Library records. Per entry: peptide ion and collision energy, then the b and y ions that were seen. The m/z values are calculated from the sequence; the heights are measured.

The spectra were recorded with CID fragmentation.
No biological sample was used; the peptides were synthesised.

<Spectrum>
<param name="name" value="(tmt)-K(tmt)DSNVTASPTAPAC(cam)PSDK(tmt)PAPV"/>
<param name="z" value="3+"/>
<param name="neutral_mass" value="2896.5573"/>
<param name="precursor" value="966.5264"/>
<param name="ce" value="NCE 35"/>
<MZ>351.731 383.229 452.269 501.803 520.303 552.327 587.428 600.318 631.361 679.888 684.363 702.455 719.882 730.411 740.487 765.930 814.456 818.932 849.975 855.514 862.448 903.530 929.990 942.546 948.490 1002.598 1022.033 1039.599 1079.546 1103.646 1174.683 1199.629 1258.175 1261.715 1270.666 1342.220 1367.719 1438.756 1459.816 1530.853 1539.804 1636.857 1698.943 1723.889</MZ>
<rel>40 30 40 30 50 60 190 70 539 10 440 60 120 310 280 999 30 350 120 30 90 20 380 40 50 30 20 509 240 20 100 100 150 240 50 80 629 50 50 180 20 80 10 10</rel>
<annotation>"b2²⁺" "y4" "b4²⁺" "b5²⁺" "y8²⁺" "b6²⁺" "b1" "y9²⁺" "b8²⁺" "b9²⁺" "y11²⁺" "b2" "y12²⁺" "b10²⁺" "y5" "b11²⁺" "b12²⁺" "y14²⁺" "b13²⁺" "y6" "y15²⁺" "b4" "b14²⁺" "y7" "y17²⁺" "b5" "b16²⁺" "y8" "b17²⁺" "b6" "b7" "y9" "b18²⁺" "b8" "y10" "b20²⁺" "y11" "y12" "b10" "b11" "y13" "y14" "b13" "y15"</annotation>
</Spectrum>

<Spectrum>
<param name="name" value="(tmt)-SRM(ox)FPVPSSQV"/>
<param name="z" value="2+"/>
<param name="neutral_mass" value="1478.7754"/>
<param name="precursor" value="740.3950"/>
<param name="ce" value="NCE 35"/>
<MZ>246.145 317.202 333.177 420.209 432.734 473.303 482.268 517.262 530.794 574.310 616.330 617.826 620.339 681.856 713.383 767.407 860.451 864.460 963.528 1147.613 1163.588 1234.645</MZ>
<rel>20 20 50 20 20 60 170 999 50 110 40 150 40 579 130 120 60 10 899 40 20 50</rel>
<annotation>"y2" "b1" "y3" "y4" "b5²⁺" "b2" "b6²⁺" "y5" "b7²⁺" "b8²⁺" "y6" "b9²⁺" "b3" "b10²⁺" "y7" "b4" "y8" "b5" "b6" "b8" "y10" "b9"</annotation>
</Spectrum>

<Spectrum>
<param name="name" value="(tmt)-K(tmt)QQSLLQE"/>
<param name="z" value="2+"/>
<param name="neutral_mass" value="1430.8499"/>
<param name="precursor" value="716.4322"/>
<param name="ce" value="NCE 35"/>
<MZ>276.119 389.203 465.792 522.334 578.876 587.428 642.906 843.545 930.577 1043.661 1156.745</MZ>
<rel>20 10 300 749 999 310 959 60 50 140 200</rel>
<annotation>"y2" "y3" "b4²⁺" "b5²⁺" "b6²⁺" "b1" "b7²⁺" "b3" "b4" "b5" "b6"</annotation>
</Spectrum>

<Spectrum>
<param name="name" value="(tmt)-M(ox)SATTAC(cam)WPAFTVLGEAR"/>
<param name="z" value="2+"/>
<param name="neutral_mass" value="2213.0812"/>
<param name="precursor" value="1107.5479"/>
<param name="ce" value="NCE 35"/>
<MZ>375.199 377.206 432.220 464.238 482.267 530.793 535.275 545.304 623.833 636.322 644.373 703.848 737.370 739.366 745.420 789.890 808.407 875.933 892.489 919.449 963.526 968.438 1060.579 1154.517 1246.658 1251.570 1322.607 1406.688 1469.675 1477.726 1570.723 1578.773 1669.792 1679.821 1750.858 1782.876 1837.890 1839.897 1968.940</MZ>
<rel>20 60 30 30 10 20 70 50 20 80 70 50 100 30 200 100 110 60 100 90 170 200 999 190 340 10 40 360 40 280 30 230 40 140 50 50 210 70 40</rel>
<annotation>"y3" "b1" "y4" "b2" "y9²⁺" "y10²⁺" "b3" "y5" "y11²⁺" "b4" "y6" "y12²⁺" "b5" "y13²⁺" "y7" "y14²⁺" "b6" "y16²⁺" "y8" "y17²⁺" "y9" "b7" "y10" "b8" "y11" "b9" "b10" "y12" "b11" "y13" "b12" "y14" "b13" "y15" "y16" "b14" "y17" "b15" "b16"</annotation>
</Spectrum>

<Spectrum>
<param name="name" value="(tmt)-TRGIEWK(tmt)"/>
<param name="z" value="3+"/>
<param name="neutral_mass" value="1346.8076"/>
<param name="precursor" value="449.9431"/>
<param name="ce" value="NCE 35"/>
<MZ>188.642 244.163 272.674 281.681 329.216 331.218 376.276 393.737 402.744 431.255 486.777 487.319 509.306 544.340 562.355 657.424 691.398 786.467 804.482 861.503 972.546</MZ>
<rel>30 120 70 60 70 50 719 669 80 170 80 60 40 30 999 10 170 70 30 60 10</rel>
<annotation>"y1²⁺" "b2²⁺" "b3²⁺" "y2²⁺" "b4²⁺" "b1" "y1" "b5²⁺" "y4²⁺" "y5²⁺" "b6²⁺" "b2" "y6²⁺" "b3" "y2" "b4" "y3" "b5" "y4" "y5" "b6"</annotation>
</Spectrum>

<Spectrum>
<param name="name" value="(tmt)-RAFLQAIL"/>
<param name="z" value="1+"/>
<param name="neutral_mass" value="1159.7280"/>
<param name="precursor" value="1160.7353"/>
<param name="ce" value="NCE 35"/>
<MZ>386.271 457.308 604.377 717.461 845.519 916.557 1029.641</MZ>
<rel>83 36 71 202 214 488 999</rel>
<annotation>"b1" "b2" "b3" "b4" "b5" "b6" "b7"</annotation>
</Spectrum>

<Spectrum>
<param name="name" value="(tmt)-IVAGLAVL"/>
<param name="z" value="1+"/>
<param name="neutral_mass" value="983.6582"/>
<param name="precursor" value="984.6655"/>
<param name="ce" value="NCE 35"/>
<MZ>343.254 415.292 442.323 472.313 513.360 543.350 570.381 642.419 683.465 754.502 853.571</MZ>
<rel>20 20 20 30 80 10 50 30 60 190 999</rel>
<annotation>"b1" "y4" "b2" "y5" "b3" "y6" "b4" "y7" "b5" "b6" "b7"</annotation>
</Spectrum>

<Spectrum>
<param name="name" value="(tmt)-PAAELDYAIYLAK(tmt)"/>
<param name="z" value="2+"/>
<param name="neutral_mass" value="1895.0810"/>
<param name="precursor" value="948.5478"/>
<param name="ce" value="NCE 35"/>
<MZ>376.276 398.260 447.313 469.297 560.397 598.340 649.882 711.424 714.403 723.460 749.921 785.440 826.451 836.544 907.581 989.514 1060.551 1070.645 1173.635 1185.672 1298.756 1336.699 1427.798 1449.783 1498.835 1520.820 1569.873</MZ>
<rel>260 140 220 140 190 370 10 190 10 470 20 30 999 280 280 250 480 669 380 250 240 200 120 150 100 120 40</rel>
<annotation>"y1" "b2" "y2" "b3" "y3" "b4" "y9²⁺" "b5" "y10²⁺" "y4" "y11²⁺" "y12²⁺" "b6" "y5" "y6" "b7" "b8" "y7" "b9" "y8" "y9" "b10" "y10" "b11" "y11" "b12" "y12"</annotation>
</Spectrum>

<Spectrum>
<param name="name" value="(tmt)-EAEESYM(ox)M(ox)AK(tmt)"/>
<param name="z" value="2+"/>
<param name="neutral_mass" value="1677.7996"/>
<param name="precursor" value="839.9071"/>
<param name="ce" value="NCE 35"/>
<MZ>359.213 376.276 430.250 447.313 559.292 560.764 594.348 688.335 938.430 991.479 1085.466 1120.522 1303.538 1320.601</MZ>
<rel>599 599 400 400 799 200 200 999 400 599 400 400 400 400</rel>
<annotation>"b1" "y1" "b2" "y2" "b3" "y7²⁺" "y3" "b4" "b6" "y6" "b7" "y7" "b9" "y9"</annotation>
</Spectrum>

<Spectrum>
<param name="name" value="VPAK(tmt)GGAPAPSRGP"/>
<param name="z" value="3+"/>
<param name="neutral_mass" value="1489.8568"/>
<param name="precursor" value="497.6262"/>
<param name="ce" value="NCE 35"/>
<MZ>173.092 197.128 257.143 268.166 292.661 313.215 329.193 341.188 341.726 370.237 376.706 405.217 405.755 416.225 433.728 454.282 489.800 513.278 538.327 581.843 584.315 612.357 647.875 659.893 681.368 682.445 688.404 696.401 739.466 752.405 809.426 810.503 866.448</MZ>
<rel>20 20 100 30 50 80 30 410 250 170 50 60 809 50 30 130 140 400 10 20 70 120 200 40 999 340 40 50 40 40 50 360 50</rel>
<annotation>"y2" "b2" "y5²⁺" "b3" "y6²⁺" "b4²⁺" "y3" "y7²⁺" "b5²⁺" "b6²⁺" "y8²⁺" "y9²⁺" "b7²⁺" "y4" "y10²⁺" "b8²⁺" "b9²⁺" "y5" "b10²⁺" "b11²⁺" "y6" "y11²⁺" "y12²⁺" "b12²⁺" "y7" "b5" "b13²⁺" "y13²⁺" "b6" "y8" "y9" "b7" "y10"</annotation>
</Spectrum>